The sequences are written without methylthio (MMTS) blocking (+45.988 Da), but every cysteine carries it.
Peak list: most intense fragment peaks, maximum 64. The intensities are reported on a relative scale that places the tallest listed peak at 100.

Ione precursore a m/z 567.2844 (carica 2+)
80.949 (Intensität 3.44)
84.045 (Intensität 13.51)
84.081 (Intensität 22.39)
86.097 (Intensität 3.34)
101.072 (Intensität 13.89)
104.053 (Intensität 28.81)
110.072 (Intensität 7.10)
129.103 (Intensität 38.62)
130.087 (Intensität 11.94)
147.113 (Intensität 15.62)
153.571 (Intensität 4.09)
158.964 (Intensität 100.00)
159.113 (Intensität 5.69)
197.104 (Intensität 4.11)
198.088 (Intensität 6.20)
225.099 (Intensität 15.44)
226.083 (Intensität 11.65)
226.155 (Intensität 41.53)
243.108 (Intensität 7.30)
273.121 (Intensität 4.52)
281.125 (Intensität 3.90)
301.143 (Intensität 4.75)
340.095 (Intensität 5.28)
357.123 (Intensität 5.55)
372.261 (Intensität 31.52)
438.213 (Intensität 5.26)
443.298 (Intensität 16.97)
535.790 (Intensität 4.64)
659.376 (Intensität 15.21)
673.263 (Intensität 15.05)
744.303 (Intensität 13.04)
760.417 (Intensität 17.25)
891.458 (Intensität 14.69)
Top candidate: QNMTTDAPKK
Match probability: 0.99
Modified residues: none
Elemental formula: C46H80N14O17S
Calculated monoisotopic mass: 1132.5547 Da
Explained intensity: 68%
Bonds covered: 6 of 9
Protein: PHD finger protein 3 (PHF3, Q92576)
Protein positions: 499-508
Neutral mass: 1132.554 Da
Order not shown by the fragments: Q1-N2, T5-D6, P8-K9
Peak assignments:
84.045: imm Q-NH3
84.081: imm K-NH3
101.072: a1
104.053: imm M
129.103: y1-H2O
130.087: y1-NH3
147.113: y1
225.099: b2-H2O
226.083: b2-NH3
226.155: PK internal
243.108: b2
357.123: b3-NH3
372.261: y3
443.298: y4
659.376: y6
673.263: b6-H2O
744.303: b7-H2O
760.417: y7
891.458: y8

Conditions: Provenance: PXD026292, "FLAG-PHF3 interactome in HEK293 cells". Sample species: Homo sapiens. Experimental condition: strain: HEK293T; material: cells (anti-FLAG immunoprecipitate); time: 48 h after transfection; extract: glycine eluate, trypsin digest. Proteolytic enzyme: trypsin. How were the spectra acquired? On Q Exactive, using HCD.